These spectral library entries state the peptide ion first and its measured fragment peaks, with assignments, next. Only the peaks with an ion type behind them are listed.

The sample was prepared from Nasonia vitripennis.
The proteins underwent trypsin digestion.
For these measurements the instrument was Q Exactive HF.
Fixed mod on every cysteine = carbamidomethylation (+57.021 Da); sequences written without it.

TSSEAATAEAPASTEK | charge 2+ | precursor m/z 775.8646
129.102	17	y1-H2O
189.087	22	b2
217.081	17	internal SE
288.116	16	internal SEA
632.325	86	y6
703.363	25	y7
832.403	77	y8
903.437	87	y9
1004.479	100	y10
1075.521	79	y11
1146.559	24	y12
1147.557	25	y12 M+1
P(correct): 99%

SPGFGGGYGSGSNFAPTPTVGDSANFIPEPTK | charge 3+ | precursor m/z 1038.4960
262.117	9	internal NF
345.212	39	y3
470.223	8	internal PTVGD
571.308	100	y5
684.397	17	y6
723.306	11	b8
780.325	8	b9
786.896	27	y15++
885.941	9	y17++
886.449	14	y17++ M+1
924.393	7	b11
945.498	12	y8
993.393	6	b12-H2O
1011.424	7	b12
1016.537	9	y9
1103.574	13	y10
1107.450	4	b13-H2O
1108.439	4	b13-NH3
1125.453	26	b13
1200.580	8	y11-H2O
1218.598	8	y11
1254.516	4	b14-H2O
1272.511	14	b14
1275.617	45	y12
1325.546	18	b15-H2O
1343.564	42	b15
1374.680	14	y13
1475.731	8	y14
1523.649	6	b17-H2O
1524.641	7	b17-NH3
1541.675	16	b17
1572.787	32	y15
1673.809	4	y16
1752.851	7	y17-H2O
1753.887	6	y17-NH3
1770.891	27	y17
P(correct): 90%

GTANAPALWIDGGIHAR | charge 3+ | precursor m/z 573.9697
131.081	18	a2
141.065	26	b2-H2O
158.092	11	y1-NH3
159.076	19	b2
159.092	40	immonium W
175.118	28	y1
212.103	22	b3-H2O
240.134	10	internal APA
246.156	10	y2
282.181	37	internal PAL
327.130	10	b4-NH3
383.215	13	y3
398.167	11	b5-NH3
415.194	12	b5
468.258	18	internal PALW
512.768	13	y9++
553.322	13	y5
569.311	10	y10++
610.340	60	y6
653.355	32	y12++
725.365	100	y7
838.450	83	y8
1024.530	75	y9
1137.622	20	y10
1208.650	11	y11
1305.703	10	y12
P(correct): 99%

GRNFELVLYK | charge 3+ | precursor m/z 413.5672
86.097	100	immonium L/I
102.055	11	immonium E
120.081	74	immonium F
129.102	32	y1-H2O
130.086	15	y1-NH3
136.075	96	immonium Y
147.112	35	y1
185.163	10	internal LV-CO
213.159	9	internal LV
229.117	10	b4-H2O++
249.159	34	internal LY-CO
277.153	9	internal LY
310.174	24	y2
328.170	11	b3
423.258	25	y3
447.244	7	a4
475.242	16	b4
522.322	11	y4
576.283	8	a5
604.281	24	b5
635.403	9	y5
717.363	11	b6
P(correct): 99%

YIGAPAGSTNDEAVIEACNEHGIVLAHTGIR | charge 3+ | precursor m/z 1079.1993
226.117	7	internal GAP
249.159	60	a2
277.154	31	b2
334.176	94	b3
345.225	5	y3
377.217	25	a4
405.212	20	b4
446.273	7	y4
583.327	13	y5
587.344	4	y11++
654.362	14	y6
767.449	16	y7
824.414	4	y15++
866.517	7	y8
888.935	11	y16++
968.139	7	y28+++
995.009	7	y18++
1030.539	5	y19++
1036.618	17	y10
1095.056	12	y20++
1095.552	19	y20++ M+1
1152.566	6	y21++
1173.681	7	y11
1209.590	11	y22++
1260.097	12	y23++
1303.641	15	y24++
1323.628	6	y25-NH3++
1332.131	29	y25++
1367.664	12	y26++
1407.182	5	y27-H2O++
1407.663	19	y27-NH3++
1416.180	100	y27++
1480.212	19	y29++
1647.813	7	y15
1776.875	5	y16
1777.868	6	y16 M+1
1889.955	5	y17
P(correct): 99%

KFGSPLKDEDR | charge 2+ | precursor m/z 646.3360
101.108	12	a1
112.087	3	immonium R-NH3
120.081	9	immonium F
158.091	4	y1-NH3
175.119	75	y1
258.162	6	b2-H2O
259.142	4	b5++
276.169	17	b2
290.145	37	y2
333.190	7	b3
402.215	18	b4-H2O
419.187	36	y3
436.727	22	y7++
471.234	3	y8-H2O++
480.240	4	y8++
508.753	26	y9++
534.215	19	y4
573.281	4	y10-H2O++
582.287	60	y10++
637.334	38	prec-H2O++
662.312	12	y5
775.391	4	y6
872.444	99	y7
959.481	17	y8
998.481	4	y9-H2O
1002.522	14	b9
1016.498	100	y9
1117.545	24	b10
1146.544	7	y10-NH3
1163.566	58	y10
P(correct): 99%